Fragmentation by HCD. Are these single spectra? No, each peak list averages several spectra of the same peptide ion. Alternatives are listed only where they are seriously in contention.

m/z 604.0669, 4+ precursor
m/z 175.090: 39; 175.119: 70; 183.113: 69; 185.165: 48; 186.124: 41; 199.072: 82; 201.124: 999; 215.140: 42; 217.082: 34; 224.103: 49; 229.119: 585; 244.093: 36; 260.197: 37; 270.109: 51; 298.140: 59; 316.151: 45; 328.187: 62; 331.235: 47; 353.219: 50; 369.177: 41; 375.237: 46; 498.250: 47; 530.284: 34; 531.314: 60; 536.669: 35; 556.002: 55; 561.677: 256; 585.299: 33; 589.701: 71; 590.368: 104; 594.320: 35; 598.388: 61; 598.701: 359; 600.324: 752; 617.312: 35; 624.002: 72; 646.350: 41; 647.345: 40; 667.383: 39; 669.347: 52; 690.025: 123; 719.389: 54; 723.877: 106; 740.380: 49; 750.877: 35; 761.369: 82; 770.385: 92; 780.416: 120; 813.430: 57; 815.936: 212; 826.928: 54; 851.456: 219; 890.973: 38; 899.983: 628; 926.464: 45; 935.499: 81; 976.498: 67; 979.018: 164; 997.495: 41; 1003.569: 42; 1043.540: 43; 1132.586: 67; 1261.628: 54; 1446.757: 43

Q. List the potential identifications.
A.
- DLVESAPAALK(+57.02)EGVSKDDAEALK | 85%
- DLVESAPAALKE(+57.02)GVSKDDAEALK | 10%
Positional isomers that this scan does not fully resolve.

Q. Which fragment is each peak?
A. y2 260.197 | y3 331.235 | y5 531.314 | y7 761.369 | y9 976.498 | y11 1132.586 | y12 1261.628 | y13 1446.757 | y13^2 723.877 | y14^2 780.416 | y15^2 815.936 | y16^2 851.456 | y17^2 899.983 | y17^3 600.324 | y18^2 935.499 | y18^3 624.002 | y19^2 979.018 | y20^2 1043.540 | b2 229.119 | b3 328.187 | b14^2 719.389 | y17-H2O^2 890.973 | a2 201.124 | int(ES-H2O) 199.072 | int(ES) 217.082 | int(VES-H2O) 298.140 | int(VES) 316.151 | int(PAAL) 353.219 | int(PAALK(+57.02)E) 667.383